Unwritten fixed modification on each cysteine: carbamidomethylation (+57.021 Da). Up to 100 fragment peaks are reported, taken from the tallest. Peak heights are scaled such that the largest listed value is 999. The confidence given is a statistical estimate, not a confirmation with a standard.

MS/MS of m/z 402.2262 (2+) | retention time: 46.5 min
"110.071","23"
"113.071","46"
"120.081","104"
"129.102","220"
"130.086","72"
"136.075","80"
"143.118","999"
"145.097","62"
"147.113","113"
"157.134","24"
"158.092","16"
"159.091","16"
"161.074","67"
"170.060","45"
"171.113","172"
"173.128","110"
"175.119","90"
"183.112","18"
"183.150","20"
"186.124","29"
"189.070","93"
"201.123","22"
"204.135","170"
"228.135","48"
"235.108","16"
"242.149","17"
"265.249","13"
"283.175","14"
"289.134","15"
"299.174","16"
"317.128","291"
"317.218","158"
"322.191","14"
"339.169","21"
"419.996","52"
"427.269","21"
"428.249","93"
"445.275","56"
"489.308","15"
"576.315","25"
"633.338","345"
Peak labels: y1-H2O (129.102) | y1-NH3 (130.086) | a2 (143.118) | y1 (147.113) | internal-GM-CO (161.074) | b2 (171.113) | y2-H2O (186.124) | internal-GM (189.070) | y2 (204.135) | b3 (228.135) | internal-QL (242.149) | internal-QLG (299.174) | internal-GMQ (317.128) | y3 (317.218) | y4-H2O (427.269) | y4-NH3 (428.249) | y4 (445.275) | y5 (576.315) | y6 (633.338)
Possible sequences:
1. GLGMQLGK: 99%
Modifications: none
Cleavages seen: 6 of 7
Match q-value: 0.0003
Measured neutral mass: 802.438 Da

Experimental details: The biological source of the sample is Solanum lycopersicum. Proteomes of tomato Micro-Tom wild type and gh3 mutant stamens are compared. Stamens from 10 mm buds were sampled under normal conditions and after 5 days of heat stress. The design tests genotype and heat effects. Sample conditions: strain: Micro-Tom; material: stamens from 10 mm floral buds. The proteins underwent trypsin digestion. Measurements were performed with Q Exactive as the instrument.